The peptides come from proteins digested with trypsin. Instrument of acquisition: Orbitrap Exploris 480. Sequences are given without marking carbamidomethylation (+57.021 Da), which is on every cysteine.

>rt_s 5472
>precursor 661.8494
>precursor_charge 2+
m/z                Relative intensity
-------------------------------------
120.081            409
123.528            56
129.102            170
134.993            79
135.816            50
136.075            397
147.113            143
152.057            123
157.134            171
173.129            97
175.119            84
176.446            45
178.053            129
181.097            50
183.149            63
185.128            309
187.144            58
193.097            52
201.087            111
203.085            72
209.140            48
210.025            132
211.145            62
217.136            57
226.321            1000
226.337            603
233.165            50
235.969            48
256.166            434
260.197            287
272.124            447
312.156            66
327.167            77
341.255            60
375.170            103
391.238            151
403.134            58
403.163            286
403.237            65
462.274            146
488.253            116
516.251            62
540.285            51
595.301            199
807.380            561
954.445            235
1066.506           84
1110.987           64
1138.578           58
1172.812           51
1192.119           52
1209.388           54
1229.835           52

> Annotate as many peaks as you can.
175.119 -> y1, 595.301 -> y4, 807.380 -> y6, 954.445 -> y7, 1138.578 -> y9, 185.128 -> b2, 256.166 -> b3, 157.134 -> a2, 403.237 -> internal-AALF, 120.081 -> F immonium

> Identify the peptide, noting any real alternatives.
LAALFPDLFCR
Estimated confidence: 0.99

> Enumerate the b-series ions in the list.
b2 and b3.

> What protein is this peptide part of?
Multiple inositol polyphosphate phosphatase 1 (Minpp1, O35217), residues 155 to 165.

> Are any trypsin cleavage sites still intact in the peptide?
No.

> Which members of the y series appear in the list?
y1, y4, y6, y7 and y9.